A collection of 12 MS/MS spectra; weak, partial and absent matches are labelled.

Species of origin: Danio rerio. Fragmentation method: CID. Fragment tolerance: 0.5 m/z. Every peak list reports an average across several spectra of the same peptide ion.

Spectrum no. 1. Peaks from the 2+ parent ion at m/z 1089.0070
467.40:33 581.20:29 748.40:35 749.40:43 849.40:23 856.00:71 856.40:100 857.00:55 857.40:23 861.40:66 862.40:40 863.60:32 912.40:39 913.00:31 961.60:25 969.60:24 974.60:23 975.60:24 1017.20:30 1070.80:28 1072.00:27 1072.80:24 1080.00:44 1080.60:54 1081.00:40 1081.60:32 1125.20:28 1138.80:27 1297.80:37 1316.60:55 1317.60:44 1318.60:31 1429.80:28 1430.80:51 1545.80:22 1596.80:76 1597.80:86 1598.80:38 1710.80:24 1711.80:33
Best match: Q(pyro)ELLNPSDC(cam)YILDNGLDSK
Conf.: very likely
Fragment ions:
b(4)	467.40
b(5)	581.20
y(7)	748.40
y(15)++	856.00
y(8)	861.40
y(8) iso1	862.40
y(16)++	912.40
y(9)	974.60
prec-H2O++	1080.00
y(11)	1297.80
b(11)	1316.60
b(11) iso1	1317.60
b(12)	1429.80
y(14)	1596.80
y(14) iso1	1597.80
y(15)	1710.80

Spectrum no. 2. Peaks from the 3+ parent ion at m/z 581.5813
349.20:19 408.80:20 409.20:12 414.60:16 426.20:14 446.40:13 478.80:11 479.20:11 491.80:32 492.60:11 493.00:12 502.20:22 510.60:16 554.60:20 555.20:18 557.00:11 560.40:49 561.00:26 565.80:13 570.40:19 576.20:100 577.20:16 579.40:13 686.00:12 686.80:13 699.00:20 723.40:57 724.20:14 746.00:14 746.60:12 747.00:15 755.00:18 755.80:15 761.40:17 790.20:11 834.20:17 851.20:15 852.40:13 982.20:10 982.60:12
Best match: FSHGQGM(ox)MQM(ox)NDLSK
Conf.: very likely
From protein: ES1 protein, mitochondrial (es1, Q90257)
Protein positions: 105-119
Taxon: Danio rerio
Fragment ions:
y(7)++	426.20
y(8)++	491.80
b(9)++	510.60
y(5)	576.20
y(5) iso1	577.20
b(12)++	699.00
y(6)	723.40
y(13)++	755.00
b(7)	761.40
y(7)	851.20
y(8)	982.60

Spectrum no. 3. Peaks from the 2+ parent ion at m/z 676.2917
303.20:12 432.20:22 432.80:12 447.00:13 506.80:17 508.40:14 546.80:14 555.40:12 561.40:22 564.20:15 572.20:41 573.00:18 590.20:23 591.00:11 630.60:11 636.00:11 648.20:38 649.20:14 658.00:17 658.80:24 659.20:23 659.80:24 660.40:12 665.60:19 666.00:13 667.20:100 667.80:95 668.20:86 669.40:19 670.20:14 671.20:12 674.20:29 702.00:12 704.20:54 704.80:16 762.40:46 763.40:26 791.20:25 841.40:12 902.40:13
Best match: Q(pyro)IDSYNSEEQR
Conf.: near certain
Fragment ions:
y(2)	303.20
y(3)	432.20
y(8)++	506.80
y(4)	561.40
y(9)++	564.20
b(5)-H2O	572.20
b(5)	590.20
y(5)	648.20
y(5) iso1	649.20
prec-H2O++	667.20
b(6)	704.20
y(6)	762.40
y(6) iso1	763.40
b(7)	791.20
b(8)-H2O	902.40

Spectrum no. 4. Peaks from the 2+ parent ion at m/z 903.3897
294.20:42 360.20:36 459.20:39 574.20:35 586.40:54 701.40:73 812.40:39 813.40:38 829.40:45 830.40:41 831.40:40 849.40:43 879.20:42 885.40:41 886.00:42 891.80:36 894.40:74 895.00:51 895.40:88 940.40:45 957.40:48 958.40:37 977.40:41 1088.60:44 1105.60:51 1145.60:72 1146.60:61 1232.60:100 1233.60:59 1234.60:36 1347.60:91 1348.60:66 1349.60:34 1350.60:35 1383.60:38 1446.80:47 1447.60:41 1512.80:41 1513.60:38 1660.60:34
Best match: MVEVDSGMQQDYEFK
Conf.: near certain
Fragment ions:
y(2)	294.20
b(3)	360.20
b(4)	459.20
b(5)	574.20
y(4)	586.40
y(5)	701.40
y(6)	829.40
b(8)	849.40
prec-H2O++	894.40
y(7)	957.40
y(7) iso1	958.40
b(9)	977.40
y(8)	1088.60
b(10)	1105.60
y(9)	1145.60
y(9) iso1	1146.60
y(10)	1232.60
y(10) iso1	1233.60
y(11)	1347.60
y(11) iso1	1348.60
b(12)	1383.60
y(12)	1446.80
b(13)	1512.80

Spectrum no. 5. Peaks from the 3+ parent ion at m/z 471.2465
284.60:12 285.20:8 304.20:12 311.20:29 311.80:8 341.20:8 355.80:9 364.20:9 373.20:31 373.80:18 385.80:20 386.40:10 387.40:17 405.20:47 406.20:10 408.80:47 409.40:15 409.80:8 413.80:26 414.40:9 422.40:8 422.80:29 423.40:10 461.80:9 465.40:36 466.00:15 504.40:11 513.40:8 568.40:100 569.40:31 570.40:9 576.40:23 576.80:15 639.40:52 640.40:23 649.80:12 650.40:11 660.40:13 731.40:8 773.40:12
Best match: IM(ox)KDVGLAYTER
Conf.: near certain
Fragment ions:
y(2)	304.20
y(3)	405.20
y(3) iso1	406.20
b(8)++	422.80
prec-H2O+++	465.40
b(4) or b(9)++	504.40
y(4)	568.40
y(4) iso1	569.40
y(10)++	576.40
y(5)	639.40
y(5) iso1	640.40
y(11)++	649.80
b(6)	660.40
b(7)	773.40

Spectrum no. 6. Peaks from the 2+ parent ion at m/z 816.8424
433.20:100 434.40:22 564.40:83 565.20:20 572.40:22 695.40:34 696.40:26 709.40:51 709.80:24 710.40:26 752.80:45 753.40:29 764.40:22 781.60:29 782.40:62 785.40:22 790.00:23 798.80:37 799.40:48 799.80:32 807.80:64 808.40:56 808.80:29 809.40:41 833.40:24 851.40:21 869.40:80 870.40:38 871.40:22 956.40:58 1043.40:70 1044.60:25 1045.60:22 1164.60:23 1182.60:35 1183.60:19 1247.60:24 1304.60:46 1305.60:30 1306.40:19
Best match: GASLGGM(ox)SSSSMMGGGSR
Conf.: near certain
Fragment ions:
y(5)	433.20
y(5) iso1	434.40
y(6)	564.40
b(7)-H2O	572.40
y(7)	695.40
y(15)++	709.40
y(16)++	752.80
b(9)	764.40
y(8)	782.40
prec-H2O++	807.80
b(10)-H2O	833.40
b(10)	851.40
y(9)	869.40
y(9) iso1	870.40
y(10)	956.40
y(11)	1043.40
y(11) iso1	1044.60
b(13)-H2O	1182.60
b(13)-H2O iso1	1183.60
y(13)	1247.60
y(14)	1304.60
y(14) iso1	1305.60

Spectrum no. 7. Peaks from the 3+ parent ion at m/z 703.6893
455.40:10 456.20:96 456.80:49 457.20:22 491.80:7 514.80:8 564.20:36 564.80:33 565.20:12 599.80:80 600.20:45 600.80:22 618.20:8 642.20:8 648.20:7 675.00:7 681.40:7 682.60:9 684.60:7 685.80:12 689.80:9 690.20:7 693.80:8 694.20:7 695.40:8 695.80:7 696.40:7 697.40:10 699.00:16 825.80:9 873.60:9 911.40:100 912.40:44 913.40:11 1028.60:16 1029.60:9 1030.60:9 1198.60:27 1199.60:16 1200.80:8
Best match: APLVM(ox)EEIEVAPPQEGEVR
Conf.: toss-up
Fragment ions:
y(8)++	456.20
y(9)++	491.80
b(9)++	514.80
b(10)++	564.20
b(11)++	599.80
b(12)++	648.20
b(15)++	825.80
y(8)	911.40
y(8) iso1	912.40
b(9)	1028.60
b(9) iso1	1029.60
b(11)	1198.60
b(11) iso1	1199.60

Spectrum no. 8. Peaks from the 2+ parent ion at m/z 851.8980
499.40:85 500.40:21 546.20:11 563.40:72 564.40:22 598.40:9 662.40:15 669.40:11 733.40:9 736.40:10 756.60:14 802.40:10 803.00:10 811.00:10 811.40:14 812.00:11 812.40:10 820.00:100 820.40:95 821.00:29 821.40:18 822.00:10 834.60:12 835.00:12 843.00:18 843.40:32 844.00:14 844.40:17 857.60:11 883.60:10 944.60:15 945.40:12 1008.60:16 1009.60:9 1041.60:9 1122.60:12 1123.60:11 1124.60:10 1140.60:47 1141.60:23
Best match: KNFSSMSTSAVPM(ox)GSR
Conf.: very likely
Fragment ions:
b(5)-H2O or y(5)-NH3	546.20
y(5)	563.40
y(6)	662.40
y(7)	733.40
y(8)-H2O	802.40
y(8)	820.40
prec-H2O++	843.00
b(8)	883.60
y(10)	1008.60
y(10) iso1	1009.60
b(10)	1041.60
b(11)-H2O or y(11)-NH3	1122.60
b(11)	1140.60
b(11) iso1	1141.60

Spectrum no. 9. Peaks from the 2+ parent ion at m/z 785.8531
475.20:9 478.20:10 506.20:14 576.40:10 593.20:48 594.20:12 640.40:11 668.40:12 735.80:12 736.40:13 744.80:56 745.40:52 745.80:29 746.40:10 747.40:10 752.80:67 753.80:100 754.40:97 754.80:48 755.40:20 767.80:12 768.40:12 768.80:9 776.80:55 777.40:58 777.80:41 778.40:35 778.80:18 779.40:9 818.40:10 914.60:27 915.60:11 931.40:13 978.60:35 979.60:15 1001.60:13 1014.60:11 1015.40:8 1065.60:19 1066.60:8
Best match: Q(pyro)PC(cam)HSPQLTSGTM(ox)K
Conf.: very likely
From protein: Ependymin (epd, P17561)
Protein positions: 27-40
Taxon: Danio rerio
Fragment ions:
a(4)	478.20
b(4)	506.20
b(5)-NH3	576.40
b(5)	593.20
b(5) iso1	594.20
y(6)	640.40
y(7)-NH3	736.40
prec-H2O++	776.80
b(7)	818.40
b(8)	931.40
y(9)	978.60
y(9) iso1	979.60
b(9)-H2O	1014.60
b(9)-H2O iso1	1015.40
y(10)	1065.60
y(10) iso1	1066.60

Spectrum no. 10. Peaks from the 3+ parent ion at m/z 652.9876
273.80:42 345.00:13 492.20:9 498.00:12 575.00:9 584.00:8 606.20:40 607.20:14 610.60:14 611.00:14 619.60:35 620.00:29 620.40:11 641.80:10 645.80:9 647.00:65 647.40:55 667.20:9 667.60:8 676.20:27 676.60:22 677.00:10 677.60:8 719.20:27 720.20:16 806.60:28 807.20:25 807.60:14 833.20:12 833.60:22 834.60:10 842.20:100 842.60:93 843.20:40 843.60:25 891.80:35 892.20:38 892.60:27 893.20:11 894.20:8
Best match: IPYM(ox)SGGTATGDAINFAVR
Conf.: very likely
Fragment ions:
y(2)	273.80
y(3)	345.00
y(4)	492.20
b(10)++	498.00
b(12)++	584.00
y(5)	606.20
y(5) iso1	607.20
b(13)-H2O++	610.60
b(13)++	619.60
b(14)++	676.20
y(6)	719.20
y(6) iso1	720.20
b(16)++	806.60
b(17)-H2O++	833.20
b(17)++	842.20
b(18)++	892.20

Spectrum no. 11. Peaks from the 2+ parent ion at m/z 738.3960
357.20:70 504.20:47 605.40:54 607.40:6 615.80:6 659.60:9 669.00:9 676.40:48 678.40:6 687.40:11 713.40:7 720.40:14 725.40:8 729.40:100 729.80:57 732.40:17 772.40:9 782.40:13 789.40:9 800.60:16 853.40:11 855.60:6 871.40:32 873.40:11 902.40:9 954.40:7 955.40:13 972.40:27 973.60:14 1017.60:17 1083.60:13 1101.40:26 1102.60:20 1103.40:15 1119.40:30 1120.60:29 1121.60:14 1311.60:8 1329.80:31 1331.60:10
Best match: EVMVDLLATM(ox)PLK
Conf.: near certain
Fragment ions:
y(3)	357.20
y(4)	504.20
y(5)	605.40
y(6)	676.40
b(6)	687.40
prec-H2O++	729.40
y(7)-NH3 or a(7)	772.40
b(7)-H2O	782.40
y(7)	789.40
b(7)	800.60
b(8)-H2O	853.40
b(8)	871.40
y(8)	902.40
b(9)-H2O	954.40
b(9)	972.40
b(9) iso1	973.60
y(9)	1017.60
b(10)	1119.40
b(12)-H2O	1311.60
b(12)	1329.80

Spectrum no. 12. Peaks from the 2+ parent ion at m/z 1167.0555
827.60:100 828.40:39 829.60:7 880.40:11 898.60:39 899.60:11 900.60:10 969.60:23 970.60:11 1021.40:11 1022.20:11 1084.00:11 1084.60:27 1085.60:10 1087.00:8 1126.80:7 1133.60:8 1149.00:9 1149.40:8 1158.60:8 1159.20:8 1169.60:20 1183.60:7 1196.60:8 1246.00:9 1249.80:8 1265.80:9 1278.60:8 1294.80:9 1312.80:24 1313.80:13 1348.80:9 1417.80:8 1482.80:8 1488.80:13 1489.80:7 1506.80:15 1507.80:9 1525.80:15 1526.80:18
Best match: AQM(ox)TSSSVNVEVDAAPQQDLAR
Conf.: very likely
Fragment ions:
y(7)	827.60
y(7) iso1	828.40
y(8)	898.60
y(8) iso1	899.60
y(9)	969.60
y(9) iso1	970.60
y(10)	1084.60
y(10) iso1	1085.60
b(11)-NH3	1133.60
y(11)	1183.60
b(12)	1249.80
y(12)	1312.80
y(12) iso1	1313.80
b(14)-H2O	1417.80
b(15)-H2O	1488.80
b(15)	1506.80
y(14)	1525.80